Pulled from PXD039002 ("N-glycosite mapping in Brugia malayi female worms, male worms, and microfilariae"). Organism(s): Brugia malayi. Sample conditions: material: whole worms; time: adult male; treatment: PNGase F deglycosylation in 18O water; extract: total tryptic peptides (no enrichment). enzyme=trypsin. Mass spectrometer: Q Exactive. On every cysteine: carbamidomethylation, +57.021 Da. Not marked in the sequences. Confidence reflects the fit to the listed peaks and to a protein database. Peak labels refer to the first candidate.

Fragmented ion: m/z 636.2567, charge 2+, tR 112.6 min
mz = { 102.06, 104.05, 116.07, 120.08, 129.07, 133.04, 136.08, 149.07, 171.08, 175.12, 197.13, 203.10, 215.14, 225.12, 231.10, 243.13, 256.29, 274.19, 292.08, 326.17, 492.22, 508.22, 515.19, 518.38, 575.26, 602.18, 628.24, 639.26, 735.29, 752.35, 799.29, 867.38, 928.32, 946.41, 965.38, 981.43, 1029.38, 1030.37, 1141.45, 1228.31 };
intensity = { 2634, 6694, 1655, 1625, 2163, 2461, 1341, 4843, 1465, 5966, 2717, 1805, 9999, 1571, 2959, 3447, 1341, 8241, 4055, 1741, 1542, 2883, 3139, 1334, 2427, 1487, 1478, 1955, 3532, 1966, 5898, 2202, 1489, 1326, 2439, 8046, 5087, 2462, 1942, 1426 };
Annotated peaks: 175.12 -> y1 +R | 508.22 -> y4 +GM[Oxidation]E | 639.26 -> y5 +M | 799.29 -> y6 +C | 928.32 -> y7 +E | 1029.38 -> y8 +T | 515.19 -> y8^2 | 243.13 -> b2 +EI | 575.26 -> y5-CH4SO | 735.29 -> y6-CH4SO | 965.38 -> y8-CH4SO | 225.12 -> b2-H2O | 326.17 -> b3-H2O | 102.06 -> a1 | 215.14 -> a2 | 203.10 -> internal-TE-CO | 231.10 -> internal-TE | 292.08 -> internal-CM | 104.05 -> imm(M) | 133.04 -> imm(C(cam))
Peptide: EITECMGM[Oxidation]ER
Match confidence: uncertain
Alternatives: EITECM[Oxidation]GMER - uncertain
The peaks do not settle the modification site.